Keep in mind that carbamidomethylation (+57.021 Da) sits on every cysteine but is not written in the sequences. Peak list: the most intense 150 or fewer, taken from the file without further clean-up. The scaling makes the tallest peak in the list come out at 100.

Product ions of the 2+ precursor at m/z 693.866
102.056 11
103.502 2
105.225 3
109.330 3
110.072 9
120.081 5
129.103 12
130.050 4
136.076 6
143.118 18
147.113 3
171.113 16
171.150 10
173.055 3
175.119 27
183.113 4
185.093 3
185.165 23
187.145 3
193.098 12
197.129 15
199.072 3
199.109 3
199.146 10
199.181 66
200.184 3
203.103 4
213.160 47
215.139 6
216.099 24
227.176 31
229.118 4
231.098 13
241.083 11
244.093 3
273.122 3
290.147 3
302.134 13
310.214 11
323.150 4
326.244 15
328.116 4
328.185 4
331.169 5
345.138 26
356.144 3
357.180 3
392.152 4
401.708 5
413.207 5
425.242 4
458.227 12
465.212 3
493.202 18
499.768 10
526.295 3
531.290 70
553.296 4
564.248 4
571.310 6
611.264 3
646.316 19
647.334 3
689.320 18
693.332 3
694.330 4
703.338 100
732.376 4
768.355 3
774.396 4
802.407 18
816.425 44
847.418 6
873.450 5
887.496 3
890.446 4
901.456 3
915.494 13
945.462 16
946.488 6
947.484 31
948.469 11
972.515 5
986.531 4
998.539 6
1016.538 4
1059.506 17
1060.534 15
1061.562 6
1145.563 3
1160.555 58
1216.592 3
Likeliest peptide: LITNEIGN(deam)GLADR 0.99
Molecular formula: C58H99N17O22 | Calculated mass: 1385.7151 Da | Explained intensity: 54% | Neutral mass: 1385.717 Da | Order not shown by the fragments: G9-A11
Peak identities: 102.056 = Imm-E, 143.118 = internal-IG-CO, 171.113 = internal-IG, 173.055 = internal-GN(deam), 175.119 = y1, 187.145 = internal-IT-CO, 197.129 = internal-IT-H2O, 199.181 = a2, 200.184 = a2 iso1, 215.139 = internal-IT, 216.099 = internal-TN, 227.176 = b2, 244.093 = internal-NE, 273.122 = y2-NH3, 290.147 = y2, 310.214 = b3-H2O, 357.180 = internal-NEI, 425.242 = b4-NH3, 458.227 = internal-ITNE, 531.290 = y5, 553.296 = b5-H2O, 571.310 = b5, 646.316 = y6, 703.338 = y7, 816.425 = y8, 945.462 = y9, 1059.506 = y10, 1160.555 = y11

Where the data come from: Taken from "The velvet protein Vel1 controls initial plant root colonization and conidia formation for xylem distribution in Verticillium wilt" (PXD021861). Sample source (organism): Verticillium dahliae JR2. Sample details: strain: JR2; material: mycelium; medium: potato dextrose medium; time: 72 h growth; extract: GFP-Trap affinity pull-down. Peptides were generated by digestion with trypsin. Data acquired on Q Exactive HF. Peaks come from MaxQuant's processed lists, in which most multiply charged fragments are given as 1+.